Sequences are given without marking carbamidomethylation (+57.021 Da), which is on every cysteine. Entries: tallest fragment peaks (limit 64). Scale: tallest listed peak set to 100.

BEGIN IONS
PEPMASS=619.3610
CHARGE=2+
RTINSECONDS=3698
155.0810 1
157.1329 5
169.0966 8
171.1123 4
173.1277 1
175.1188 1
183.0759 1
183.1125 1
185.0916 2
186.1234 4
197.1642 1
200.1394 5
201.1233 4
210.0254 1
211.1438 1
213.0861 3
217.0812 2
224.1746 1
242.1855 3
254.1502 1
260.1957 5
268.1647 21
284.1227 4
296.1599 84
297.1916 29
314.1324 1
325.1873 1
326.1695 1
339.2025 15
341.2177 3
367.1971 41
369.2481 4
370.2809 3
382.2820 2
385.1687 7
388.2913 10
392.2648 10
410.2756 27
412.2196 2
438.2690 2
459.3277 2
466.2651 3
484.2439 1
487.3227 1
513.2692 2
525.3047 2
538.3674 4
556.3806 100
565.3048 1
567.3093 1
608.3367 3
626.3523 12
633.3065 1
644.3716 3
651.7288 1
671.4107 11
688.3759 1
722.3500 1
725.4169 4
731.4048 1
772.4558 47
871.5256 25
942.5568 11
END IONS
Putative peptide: [Gln->pyro-Glu]-QALAVTDPAKLK (prob. 99%)
Modifications: cyclisation to pyroglutamate on the N-terminus; Chemical formula: C56H96N14O17; Cleavages seen: 9 of 11; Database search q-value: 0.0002
Ions assigned: [(556.3806, "y5"), (296.1599, "b3"), (772.4558, "y7"), (367.1971, "b4"), (297.1916, "internal PAK"), (410.2756, "internal PAKL"), (871.5256, "y8"), (268.1647, "a3"), (339.2025, "a4"), (671.4107, "y6"), (942.5568, "y9"), (388.2913, "y3"), (169.0966, "internal PA"), (385.1687, "internal TDPA"), (260.1957, "y2"), (200.1394, "internal AK"), (171.1123, "internal AV"), (284.1227, "internal DPA"), (201.1233, "internal VT"), (242.1855, "y2-H2O"), (370.2809, "y3-H2O"), (466.2651, "b5"), (213.0861, "internal DP"), (185.0916, "internal DP-CO"), (459.3277, "y4"), (412.2196, "internal DPAK"), (438.2690, "a5"), (217.0812, "internal TD"), (173.1277, "internal VT-CO"), (567.3093, "b6"), (183.1125, "internal VT-H2O"), (155.0810, "a2"), (314.1324, "internal TDP"), (183.0759, "b2")]

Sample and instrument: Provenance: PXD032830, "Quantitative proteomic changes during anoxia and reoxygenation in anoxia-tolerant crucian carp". The sample: organism: Carassius carassius. Enzymatic digestion was performed using trypsin. Recorded on Q Exactive.